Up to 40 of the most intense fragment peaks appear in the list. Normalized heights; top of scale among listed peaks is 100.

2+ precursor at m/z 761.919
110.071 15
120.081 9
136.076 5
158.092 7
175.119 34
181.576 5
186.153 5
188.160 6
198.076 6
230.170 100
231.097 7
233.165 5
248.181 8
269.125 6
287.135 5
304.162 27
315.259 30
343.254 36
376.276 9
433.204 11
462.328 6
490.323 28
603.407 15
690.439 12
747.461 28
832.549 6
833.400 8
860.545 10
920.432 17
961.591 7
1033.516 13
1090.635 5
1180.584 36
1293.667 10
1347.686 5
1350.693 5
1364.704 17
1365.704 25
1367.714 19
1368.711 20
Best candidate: [TMT6plex]-IFLSGITEEER - 0.99
PTMs: a TMT 6/10/11-plex tag on the N-terminus | Theoretical neutral mass: 1521.8242 Da | Taxon: Mus musculus | Measured neutral mass: 1521.823 Da | Stretches of unproven order: none
Labelled peaks: Imm-F 120.08, y1-NH3 158.09, y1 175.12, intact tag 230.17, int. TE 231.10, y2-NH3 287.14, y2 304.16, a1 315.26, b1 343.25, y3 433.20, a2 462.33, b2 490.32, b3 603.41, b4 690.44, b5 747.46, a6 832.55, y7 833.40, b6 860.55, y8 920.43, b7 961.59, y9 1033.52, b8 1090.64, y10 1180.58

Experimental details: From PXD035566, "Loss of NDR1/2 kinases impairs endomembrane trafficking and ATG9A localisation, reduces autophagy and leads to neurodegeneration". Sample: Mus musculus. Conditions of this sample: strain: C57BL/6J background; material: hippocampus; time: postnatal day 20; extract: total proteome (phospho-enrichment flow-through), high-pH reversed-phase fraction; tmt mix: 5 control and 5 Ndr1/2 double knockout hippocampi; fraction: high-pH fraction 4. Digestion protease: trypsin. These are HCD spectra acquired on Orbitrap Eclipse.